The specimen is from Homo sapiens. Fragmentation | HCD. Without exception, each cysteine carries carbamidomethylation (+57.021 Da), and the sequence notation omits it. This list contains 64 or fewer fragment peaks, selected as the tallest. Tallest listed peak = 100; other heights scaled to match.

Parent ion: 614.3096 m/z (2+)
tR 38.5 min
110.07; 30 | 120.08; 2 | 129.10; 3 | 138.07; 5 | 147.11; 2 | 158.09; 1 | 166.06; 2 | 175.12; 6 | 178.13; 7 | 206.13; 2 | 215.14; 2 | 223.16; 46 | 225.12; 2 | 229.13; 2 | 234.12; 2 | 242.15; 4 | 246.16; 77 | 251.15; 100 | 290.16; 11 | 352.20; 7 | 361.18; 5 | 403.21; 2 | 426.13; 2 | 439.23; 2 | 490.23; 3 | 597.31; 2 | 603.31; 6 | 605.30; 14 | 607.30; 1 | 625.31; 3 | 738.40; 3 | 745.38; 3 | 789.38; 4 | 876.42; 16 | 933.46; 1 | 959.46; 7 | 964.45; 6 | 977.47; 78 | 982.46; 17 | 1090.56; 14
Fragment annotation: 110.07 [imm. H] | 158.09 [y1-NH3] | 175.12 [y1] | 215.14 [internal-LT] | 223.16 [a2] | 229.13 [y2-NH3] | 246.16 [y2] | 251.15 [b2] | 352.20 [b3] | 361.18 [y3] | 439.23 [b4] | 490.23 [y4] | 597.31 [a5] | 603.31 [y5] | 605.30 [precursor-H2O++] | 607.30 [b5-H2O] | 625.31 [b5] | 738.40 [b6] | 789.38 [y6] | 876.42 [y7] | 959.46 [y8-H2O] | 964.45 [b8-H2O] | 977.47 [y8] | 982.46 [b8] | 1090.56 [y9]
Proposed peptide: HLTSWLEDAR, very high
Chemical formula: C54H82N16O17
Precursor error: +0.2 ppm
Matched intensity: 90%
Bond coverage: 9 of 9
Protein's organism: Homo sapiens
Residues whose order the peaks leave open: none